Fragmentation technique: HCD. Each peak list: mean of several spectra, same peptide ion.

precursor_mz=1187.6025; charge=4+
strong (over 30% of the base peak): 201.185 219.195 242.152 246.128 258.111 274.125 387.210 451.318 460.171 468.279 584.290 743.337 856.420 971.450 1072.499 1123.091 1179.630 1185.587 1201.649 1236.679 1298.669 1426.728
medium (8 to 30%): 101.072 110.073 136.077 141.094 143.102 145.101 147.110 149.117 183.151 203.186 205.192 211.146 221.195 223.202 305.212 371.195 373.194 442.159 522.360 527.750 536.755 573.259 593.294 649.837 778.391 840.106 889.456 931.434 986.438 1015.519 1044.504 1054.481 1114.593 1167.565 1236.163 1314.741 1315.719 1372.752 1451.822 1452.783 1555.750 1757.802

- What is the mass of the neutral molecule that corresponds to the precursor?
  It comes to 4746.381 Da, via (m/z − 1.00728) × 4.

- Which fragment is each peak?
  y1+ at 451.318; y2+ at 522.360; y8+ at 1201.649; y9+ at 1314.741; y10+ at 1451.822; y17++ at 1123.091; y18++ at 1179.630; y19++ at 1236.163; y21++ at 1372.752; b1+ at 468.279; b3+ at 743.337; b4+ at 856.420; b5+ at 971.450; b6+ at 1072.499; b7+ at 1185.587; b8+ at 1298.669; b9+ at 1426.728; b10+ at 1555.750; b12+ at 1757.802; y17-NH3++ at 1114.593; b6-H2O+ at 1054.481; b7-H2O+ at 1167.565; a6+ at 1044.504; int(LP-CO) at 183.151; int(LP) at 211.146; int(LQ) at 242.152; int(C[Carbamidomethyl]L-CO) at 246.128; int(QE) at 258.111; int(C[Carbamidomethyl]L) at 274.125; int(LQE) at 371.195; int(VC[Carbamidomethyl]L) at 373.194; int(C[Carbamidomethyl]LI) at 387.210; int(QESD) at 460.171; imm(Q) at 101.072; imm(H) at 110.073; imm(Y) at 136.077; intact tag at 305.212; y19++ 13C at 1236.679

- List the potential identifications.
  [iTRAQ8plex]-YC[Carbamidomethyl]DLDTLLQESDFVC[Carbamidomethyl]LILPLTDETHHLFGAEQFAK[iTRAQ8plex] (99%)

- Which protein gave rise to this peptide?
  Glyoxylate/hydroxypyruvate reductase B (ghrB, P37666), residues 191 to 225.

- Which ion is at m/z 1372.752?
  It is y21++ at m/z 1372.752: the last 21 residues (CLILPLTDETHHLFGAEQFAK), charge 2+.